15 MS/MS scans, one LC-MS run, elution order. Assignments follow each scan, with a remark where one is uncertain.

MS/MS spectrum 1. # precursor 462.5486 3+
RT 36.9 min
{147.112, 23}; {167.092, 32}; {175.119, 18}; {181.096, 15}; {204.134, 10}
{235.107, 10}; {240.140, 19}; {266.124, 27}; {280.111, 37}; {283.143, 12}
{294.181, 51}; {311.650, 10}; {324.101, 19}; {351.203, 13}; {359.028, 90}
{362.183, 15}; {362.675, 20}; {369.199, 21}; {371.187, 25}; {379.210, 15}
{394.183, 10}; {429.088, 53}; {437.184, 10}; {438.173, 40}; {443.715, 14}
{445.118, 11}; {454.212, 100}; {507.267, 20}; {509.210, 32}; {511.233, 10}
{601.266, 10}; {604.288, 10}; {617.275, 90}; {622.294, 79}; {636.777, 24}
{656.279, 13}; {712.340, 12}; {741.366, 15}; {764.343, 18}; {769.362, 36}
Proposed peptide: LAH(cam)GADFYC(cam)FK
How sure: 70%
Fragment ions: 147.112 [y1] | 266.124 [int. AH(cam)] | 294.181 [y2] | 311.650 [b6++] | 324.101 [int. YC(cam)] | 379.210 [b3] | 394.183 [int. AH(cam)GA] | 437.184 [y3-NH3] | 438.173 [int. H(cam)GAD] | 454.212 [y3] | 507.267 [b5] | 604.288 [b6-H2O] | 617.275 [y4] | 622.294 [b6] | 636.777 [y10++] | 741.366 [a7] | 764.343 [y5] | 769.362 [b7]

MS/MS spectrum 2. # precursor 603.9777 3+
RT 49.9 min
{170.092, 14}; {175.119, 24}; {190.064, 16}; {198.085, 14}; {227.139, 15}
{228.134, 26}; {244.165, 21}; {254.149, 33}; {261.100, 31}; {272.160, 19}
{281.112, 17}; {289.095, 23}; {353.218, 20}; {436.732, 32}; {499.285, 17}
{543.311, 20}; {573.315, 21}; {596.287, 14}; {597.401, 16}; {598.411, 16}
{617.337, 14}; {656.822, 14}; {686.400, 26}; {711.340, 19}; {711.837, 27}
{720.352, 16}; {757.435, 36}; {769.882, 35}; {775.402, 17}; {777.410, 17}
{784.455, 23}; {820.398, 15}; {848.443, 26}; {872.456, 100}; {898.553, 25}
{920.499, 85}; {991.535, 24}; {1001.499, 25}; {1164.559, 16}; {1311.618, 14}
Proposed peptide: (cam)-LTVQFYEPSAAQDRK
How sure: 85%
Mods: carbamidomethylation on the N-terminus
Chemical formula: C80H124N22O26
Calculated mass: 1808.9057 Da
Fragment ions: 228.134 [int. VQ] | 244.165 [a2] | 254.149 [b2-H2O] | 272.160 [b2] | 353.218 [b3-H2O] | 436.732 [y8++] | 499.285 [b4] | 617.337 [y5] | 711.340 [y12-H2O++] | 711.837 [y12-NH3++] | 720.352 [y12++] | 769.882 [y13++] | 775.402 [y7] | 820.398 [y14++] | 872.456 [y8] | 1001.499 [y9] | 1164.559 [y10] | 1311.618 [y11]

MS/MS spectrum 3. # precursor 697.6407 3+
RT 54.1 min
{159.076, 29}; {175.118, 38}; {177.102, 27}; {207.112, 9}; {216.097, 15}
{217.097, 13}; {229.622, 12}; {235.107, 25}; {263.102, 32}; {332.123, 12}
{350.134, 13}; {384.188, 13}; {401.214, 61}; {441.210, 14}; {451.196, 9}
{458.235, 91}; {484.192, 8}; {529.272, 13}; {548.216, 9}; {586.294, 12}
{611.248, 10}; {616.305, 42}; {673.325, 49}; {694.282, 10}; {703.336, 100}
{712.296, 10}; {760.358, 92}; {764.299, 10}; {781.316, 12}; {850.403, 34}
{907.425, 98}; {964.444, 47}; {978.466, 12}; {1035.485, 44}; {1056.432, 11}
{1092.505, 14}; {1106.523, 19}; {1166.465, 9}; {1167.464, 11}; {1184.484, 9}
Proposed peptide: FDSFNTSE(cam)AGAGFSSQPER
How sure: 75%
Fragment ions: 175.118 [y1] | 216.097 [int. NT] | 235.107 [a2] | 263.102 [b2] | 332.123 [b3-H2O] | 350.134 [b3] | 384.188 [y3-NH3] | 401.214 [y3] | 529.272 [y4] | 611.248 [b5] | 616.305 [y5] | 694.282 [b6-H2O] | 703.336 [y6] | 712.296 [b6] | 781.316 [b7-H2O] | 850.403 [y7] | 907.425 [y8] | 978.466 [y9] | 1035.485 [y10] | 1056.432 [b9] | 1106.523 [y11] | 1166.465 [b11-H2O] | 1167.464 [b11-NH3] | 1184.484 [b11]

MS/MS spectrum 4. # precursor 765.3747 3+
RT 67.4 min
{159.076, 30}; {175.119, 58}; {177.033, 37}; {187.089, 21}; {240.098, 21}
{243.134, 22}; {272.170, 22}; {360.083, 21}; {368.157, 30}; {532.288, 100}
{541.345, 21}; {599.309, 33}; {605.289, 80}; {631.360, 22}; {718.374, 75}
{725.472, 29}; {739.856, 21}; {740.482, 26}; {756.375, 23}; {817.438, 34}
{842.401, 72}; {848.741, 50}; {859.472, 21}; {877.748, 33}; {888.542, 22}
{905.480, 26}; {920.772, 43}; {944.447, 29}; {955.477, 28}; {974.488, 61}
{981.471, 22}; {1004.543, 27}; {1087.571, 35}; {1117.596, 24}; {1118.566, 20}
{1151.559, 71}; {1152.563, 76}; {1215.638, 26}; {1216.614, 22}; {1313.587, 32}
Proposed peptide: REEALQDLGADDYVIGSDQAK selected as M+1
How sure: 90%
Mods: none
Chemical formula: C96H153N27O38
Calculated mass: 2292.0870 Da
Fragment ions: 599.309 [b5] | 605.289 [y6] | 718.374 [y7] | 817.438 [y8] | 842.401 [b7] | 955.477 [b8] | 1313.587 [b12]

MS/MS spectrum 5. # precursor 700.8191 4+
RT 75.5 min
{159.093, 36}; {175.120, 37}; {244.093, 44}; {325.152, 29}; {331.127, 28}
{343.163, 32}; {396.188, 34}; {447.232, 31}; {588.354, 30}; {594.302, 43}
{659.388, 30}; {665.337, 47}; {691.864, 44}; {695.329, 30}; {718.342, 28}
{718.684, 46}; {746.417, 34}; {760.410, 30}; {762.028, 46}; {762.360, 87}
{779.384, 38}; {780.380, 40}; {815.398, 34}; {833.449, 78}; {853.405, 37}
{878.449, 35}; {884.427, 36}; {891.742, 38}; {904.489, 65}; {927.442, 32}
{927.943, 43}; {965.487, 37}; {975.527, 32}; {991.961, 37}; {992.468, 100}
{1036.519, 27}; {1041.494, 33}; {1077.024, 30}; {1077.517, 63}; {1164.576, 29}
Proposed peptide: GADSWMAVESHAAEH(cam)QASVNAFSNAR
How sure: 50%
Could also be: GADSWMAVESHAAE(cam)HQASVNAFSNAR [15%]; GADSWMAVESH(cam)AAEHQASVNAFSNAR [10%]
Fragment ions under the best match: 159.093 [immonium W] | 175.120 [y1] | 244.093 [b3] | 331.127 [b4] | 447.232 [y4] | 594.302 [y5] | 665.337 [y6] | 718.342 [y20+++] | 762.028 [y21+++] | 762.360 [y7-NH3] | 779.384 [y7] | 815.398 [y15++] | 878.449 [y8] | 927.442 [y17++] | 927.943 [y17++ 13C] | 965.487 [y9] | 991.961 [y18++] | 1036.519 [y10] | 1041.494 [y19++] | 1077.024 [y20++] | 1077.517 [y20++ 13C] | 1164.576 [y11]

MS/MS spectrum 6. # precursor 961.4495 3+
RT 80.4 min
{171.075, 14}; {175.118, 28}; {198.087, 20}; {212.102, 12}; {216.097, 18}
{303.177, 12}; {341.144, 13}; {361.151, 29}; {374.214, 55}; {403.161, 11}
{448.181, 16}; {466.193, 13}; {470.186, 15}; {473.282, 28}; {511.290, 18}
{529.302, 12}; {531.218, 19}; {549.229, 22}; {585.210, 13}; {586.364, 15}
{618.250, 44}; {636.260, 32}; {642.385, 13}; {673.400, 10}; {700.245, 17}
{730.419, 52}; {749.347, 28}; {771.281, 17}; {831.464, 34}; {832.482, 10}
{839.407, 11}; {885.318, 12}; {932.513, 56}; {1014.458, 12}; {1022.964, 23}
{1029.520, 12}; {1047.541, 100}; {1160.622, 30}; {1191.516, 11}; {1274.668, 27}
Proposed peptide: (cam)-ASYSTSIAPNEEDDANLDTTGSLVAQR
How sure: 70%
Fragment ions: 175.118 [y1] | 198.087 [b2-H2O] | 212.102 [int. PN] | 216.097 [b2] | 303.177 [y2] | 341.144 [int. PNE] | 361.151 [b3-H2O] | 374.214 [y3] | 448.181 [b4-H2O] | 466.193 [b4] | 470.186 [int. PNEE] | 473.282 [y4] | 549.229 [b5-H2O] | 585.210 [int. PNEED] | 586.364 [y5] | 636.260 [b6-H2O] | 673.400 [y6] | 700.245 [int. PNEEDD] | 730.419 [y7] | 749.347 [b7-H2O] | 831.464 [y8] | 932.513 [y9] | 1014.458 [y19-NH3++] | 1022.964 [y19++] | 1029.520 [y10-H2O] | 1047.541 [y10] | 1160.622 [y11] | 1274.668 [y12]

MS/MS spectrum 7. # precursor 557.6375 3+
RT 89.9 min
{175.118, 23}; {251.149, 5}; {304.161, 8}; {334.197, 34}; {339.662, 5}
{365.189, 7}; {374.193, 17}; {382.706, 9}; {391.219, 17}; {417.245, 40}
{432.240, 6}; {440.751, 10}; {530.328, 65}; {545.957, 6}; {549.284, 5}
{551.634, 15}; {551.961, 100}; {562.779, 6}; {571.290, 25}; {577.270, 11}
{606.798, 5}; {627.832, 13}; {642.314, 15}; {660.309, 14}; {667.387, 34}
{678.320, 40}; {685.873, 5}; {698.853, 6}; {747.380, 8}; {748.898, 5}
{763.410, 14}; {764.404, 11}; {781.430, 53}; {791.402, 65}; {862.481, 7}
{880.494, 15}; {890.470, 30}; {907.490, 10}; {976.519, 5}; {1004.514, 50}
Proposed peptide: (cam)-SRFETLVNHLIER
How sure: 65%
Fragment ions: 175.118 [y1] | 251.149 [int. HL] | 304.161 [y2] | 334.197 [y5++] | 339.662 [b5++] | 382.706 [y6-NH3++] | 391.219 [y6++] | 417.245 [y3] | 432.240 [y7-NH3++] | 440.751 [y7++] | 530.328 [y4] | 551.634 [precursor-H2O+++] | 551.961 [precursor-NH3+++] | 562.779 [b9-NH3++] | 571.290 [b9++] | 577.270 [b4] | 627.832 [b10++] | 660.309 [b5-H2O] | 667.387 [y5] | 678.320 [b5] | 685.873 [y11++] | 748.898 [b12++] | 763.410 [a6] | 764.404 [y6-NH3] | 781.430 [y6] | 791.402 [b6] | 862.481 [y7-H2O] | 880.494 [y7] | 890.470 [b7] | 976.519 [a8] | 1004.514 [b8]

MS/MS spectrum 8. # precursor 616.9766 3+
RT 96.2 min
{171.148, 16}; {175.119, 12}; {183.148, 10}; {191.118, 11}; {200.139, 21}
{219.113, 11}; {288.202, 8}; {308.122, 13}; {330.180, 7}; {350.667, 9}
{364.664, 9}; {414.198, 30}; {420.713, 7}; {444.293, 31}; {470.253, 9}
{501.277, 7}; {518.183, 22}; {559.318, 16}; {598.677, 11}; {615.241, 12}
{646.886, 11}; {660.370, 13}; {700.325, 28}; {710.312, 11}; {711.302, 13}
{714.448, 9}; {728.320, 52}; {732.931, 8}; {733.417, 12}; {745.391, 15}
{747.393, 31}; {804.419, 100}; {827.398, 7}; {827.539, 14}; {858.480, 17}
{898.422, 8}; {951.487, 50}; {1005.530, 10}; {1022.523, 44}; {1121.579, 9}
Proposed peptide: (cam)-SSGGDGPLVAFGSTDGVIR
How sure: 35%
Could also be: SSGGD(cam)GPLVAFGSTDGVIR [20%]
Fragment ions under the best match: 175.119 [y1] | 191.118 [int. AF-CO] | 219.113 [int. AF] | 288.202 [y2] | 444.293 [y4] | 518.183 [b6] | 559.318 [y5] | 615.241 [b7] | 660.370 [y6] | 700.325 [a8] | 710.312 [b8-H2O] | 728.320 [b8] | 747.393 [y7] | 804.419 [y8] | 898.422 [b10] | 951.487 [y9] | 1022.523 [y10]

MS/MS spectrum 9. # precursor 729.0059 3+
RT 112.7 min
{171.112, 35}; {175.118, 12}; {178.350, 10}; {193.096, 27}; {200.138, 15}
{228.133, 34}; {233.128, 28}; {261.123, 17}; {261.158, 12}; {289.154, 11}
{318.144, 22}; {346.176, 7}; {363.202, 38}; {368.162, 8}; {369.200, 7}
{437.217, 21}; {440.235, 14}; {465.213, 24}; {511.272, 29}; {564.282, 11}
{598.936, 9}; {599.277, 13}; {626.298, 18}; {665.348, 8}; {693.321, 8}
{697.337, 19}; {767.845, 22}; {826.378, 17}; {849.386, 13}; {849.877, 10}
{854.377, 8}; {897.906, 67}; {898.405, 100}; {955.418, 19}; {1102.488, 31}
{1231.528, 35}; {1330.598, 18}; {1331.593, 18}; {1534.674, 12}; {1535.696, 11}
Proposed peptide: GLGYPYGFVEFEEADAAH(cam)R
How sure: 90%
Mods: carbamidomethylation on H18
Chemical formula: C100H137N25O31
Calculated mass: 2183.9912 Da
Fragment ions: 171.112 [b2] | 175.118 [y1] | 200.138 [a3] | 228.133 [b3] | 233.128 [int. YP-CO] | 261.123 [int. YP] | 318.144 [int. GYP] | 368.162 [int. YGF] | 369.200 [y2] | 440.235 [y3] | 465.213 [int. PYGF] | 511.272 [y4] | 564.282 [int. PYGFV] | 626.298 [y5] | 693.321 [int. PYGFVE] | 697.337 [y6] | 767.845 [y13++] | 826.378 [y7] | 849.386 [y14++] | 897.906 [y15++] | 898.405 [y15++ 13C] | 955.418 [y8] | 1102.488 [y9] | 1231.528 [y10] | 1330.598 [y11] | 1331.593 [y11 13C] | 1534.674 [y13]

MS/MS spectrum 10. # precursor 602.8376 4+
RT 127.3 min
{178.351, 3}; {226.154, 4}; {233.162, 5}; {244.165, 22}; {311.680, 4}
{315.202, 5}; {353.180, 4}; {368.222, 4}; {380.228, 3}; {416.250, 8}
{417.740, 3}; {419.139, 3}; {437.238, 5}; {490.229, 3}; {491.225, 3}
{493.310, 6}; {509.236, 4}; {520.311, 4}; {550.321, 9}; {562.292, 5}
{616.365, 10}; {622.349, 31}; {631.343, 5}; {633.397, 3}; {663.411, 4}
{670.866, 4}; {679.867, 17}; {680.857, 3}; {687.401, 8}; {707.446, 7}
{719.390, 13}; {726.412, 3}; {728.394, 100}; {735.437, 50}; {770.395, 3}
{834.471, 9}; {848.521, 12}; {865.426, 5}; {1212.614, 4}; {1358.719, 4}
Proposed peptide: K(glut)PPIEILPPGMSSIFASITAPK
How sure: 40%
Fragment ions: 226.154 [y2-H2O] | 244.165 [y2] | 315.202 [y3] | 416.250 [y4] | 417.740 [y8++] | 437.238 [b3] | 550.321 [b4] | 616.365 [y6] | 687.401 [y7] | 834.471 [y8]

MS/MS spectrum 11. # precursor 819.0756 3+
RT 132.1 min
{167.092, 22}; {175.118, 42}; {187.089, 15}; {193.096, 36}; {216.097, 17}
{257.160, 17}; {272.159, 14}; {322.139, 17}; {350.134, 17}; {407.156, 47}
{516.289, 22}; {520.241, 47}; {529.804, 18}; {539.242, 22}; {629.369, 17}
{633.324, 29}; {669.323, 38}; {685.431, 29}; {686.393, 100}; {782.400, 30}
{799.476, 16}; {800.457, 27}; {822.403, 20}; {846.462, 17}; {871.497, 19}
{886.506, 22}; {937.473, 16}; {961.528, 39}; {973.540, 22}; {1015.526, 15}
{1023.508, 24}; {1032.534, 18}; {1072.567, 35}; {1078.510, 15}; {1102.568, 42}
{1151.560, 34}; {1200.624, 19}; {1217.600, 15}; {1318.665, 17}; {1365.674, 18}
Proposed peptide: (cam)-YEGILYNINTDESSIGLQNVR
How sure: 65%
Could also be: YE(cam)GILYNINTDESSIGLQNVR [5%]
Fragment ions under the best match: 175.118 [y1] | 193.096 [a1] | 216.097 [int. NT] | 257.160 [y2-NH3] | 322.139 [a2] | 350.134 [b2] | 407.156 [b3] | 516.289 [y4] | 520.241 [b4] | 629.369 [y5] | 633.324 [b5] | 686.393 [y6] | 799.476 [y7] | 886.506 [y8] | 973.540 [y9] | 1023.508 [b8] | 1102.568 [y10] | 1217.600 [y11] | 1318.665 [y12]

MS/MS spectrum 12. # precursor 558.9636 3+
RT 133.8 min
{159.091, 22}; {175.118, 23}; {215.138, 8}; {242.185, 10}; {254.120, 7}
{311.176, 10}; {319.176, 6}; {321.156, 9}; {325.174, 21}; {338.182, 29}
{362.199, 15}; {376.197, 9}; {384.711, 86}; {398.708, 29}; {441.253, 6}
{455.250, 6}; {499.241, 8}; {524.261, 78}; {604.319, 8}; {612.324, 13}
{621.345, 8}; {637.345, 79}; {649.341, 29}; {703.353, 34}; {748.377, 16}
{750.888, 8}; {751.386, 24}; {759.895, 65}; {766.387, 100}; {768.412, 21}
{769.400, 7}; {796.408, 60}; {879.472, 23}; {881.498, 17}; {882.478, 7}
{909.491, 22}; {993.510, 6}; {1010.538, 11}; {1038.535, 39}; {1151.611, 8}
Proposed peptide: no confident match

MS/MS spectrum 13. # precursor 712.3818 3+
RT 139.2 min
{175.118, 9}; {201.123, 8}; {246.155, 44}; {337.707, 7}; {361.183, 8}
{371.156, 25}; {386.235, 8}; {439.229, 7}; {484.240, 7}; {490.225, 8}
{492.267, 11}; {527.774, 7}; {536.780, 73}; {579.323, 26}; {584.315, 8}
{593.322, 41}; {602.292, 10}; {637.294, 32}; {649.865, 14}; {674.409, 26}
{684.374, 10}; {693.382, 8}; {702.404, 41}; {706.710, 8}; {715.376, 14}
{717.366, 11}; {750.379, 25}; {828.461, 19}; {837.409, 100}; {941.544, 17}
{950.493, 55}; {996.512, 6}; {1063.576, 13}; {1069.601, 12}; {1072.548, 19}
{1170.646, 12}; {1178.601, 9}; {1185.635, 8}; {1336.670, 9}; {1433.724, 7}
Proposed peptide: none found

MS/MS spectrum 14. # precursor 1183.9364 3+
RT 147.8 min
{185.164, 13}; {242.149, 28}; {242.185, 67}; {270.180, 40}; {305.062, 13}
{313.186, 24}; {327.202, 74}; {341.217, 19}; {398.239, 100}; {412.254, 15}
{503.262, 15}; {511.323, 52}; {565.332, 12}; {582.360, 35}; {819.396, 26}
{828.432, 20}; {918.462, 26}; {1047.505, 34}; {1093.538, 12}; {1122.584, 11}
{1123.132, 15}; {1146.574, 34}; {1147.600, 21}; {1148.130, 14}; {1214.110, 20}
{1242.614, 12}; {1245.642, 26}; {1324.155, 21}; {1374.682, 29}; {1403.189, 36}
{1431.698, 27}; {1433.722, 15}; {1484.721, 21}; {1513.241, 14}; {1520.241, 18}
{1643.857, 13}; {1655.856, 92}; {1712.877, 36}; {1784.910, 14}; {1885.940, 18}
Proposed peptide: unidentified

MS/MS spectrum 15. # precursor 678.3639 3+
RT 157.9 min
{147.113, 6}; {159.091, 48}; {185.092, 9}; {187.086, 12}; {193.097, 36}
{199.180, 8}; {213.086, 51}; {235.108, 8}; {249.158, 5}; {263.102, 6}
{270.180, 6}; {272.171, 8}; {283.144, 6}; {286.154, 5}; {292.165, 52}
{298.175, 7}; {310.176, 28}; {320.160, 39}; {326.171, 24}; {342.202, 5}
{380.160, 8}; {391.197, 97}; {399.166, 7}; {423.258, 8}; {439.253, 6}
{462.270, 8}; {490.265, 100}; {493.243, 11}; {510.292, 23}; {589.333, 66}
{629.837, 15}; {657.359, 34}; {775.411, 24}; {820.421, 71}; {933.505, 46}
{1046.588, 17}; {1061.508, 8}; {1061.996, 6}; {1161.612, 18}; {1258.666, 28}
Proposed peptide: (cam)-YVAVVWPDILYFSIYK
How sure: 75%
Fragment ions: 147.113 [y1] | 159.091 [immonium W] | 185.092 [int. PD-CO] | 193.097 [a1] | 213.086 [int. PD] | 235.108 [int. FS] | 270.180 [int. VAV] | 286.154 [int. VW] | 292.165 [a2] | 310.176 [y2] | 320.160 [b2] | 326.171 [int. PDI] | 342.202 [int. DIL] | 391.197 [b3] | 399.166 [int. WPD] | 423.258 [y3] | 439.253 [int. PDIL] | 462.270 [a4] | 490.265 [b4] | 510.292 [y4] | 589.333 [b5] | 629.837 [y10++] | 657.359 [y5] | 775.411 [b6] | 820.421 [y6] | 933.505 [y7] | 1046.588 [y8] | 1161.612 [y9] | 1258.666 [y10]

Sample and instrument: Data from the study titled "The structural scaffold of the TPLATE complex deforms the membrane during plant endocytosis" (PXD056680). Derived from Arabidopsis thaliana. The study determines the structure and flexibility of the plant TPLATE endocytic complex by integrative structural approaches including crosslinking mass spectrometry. Proteolysis was carried out with trypsin.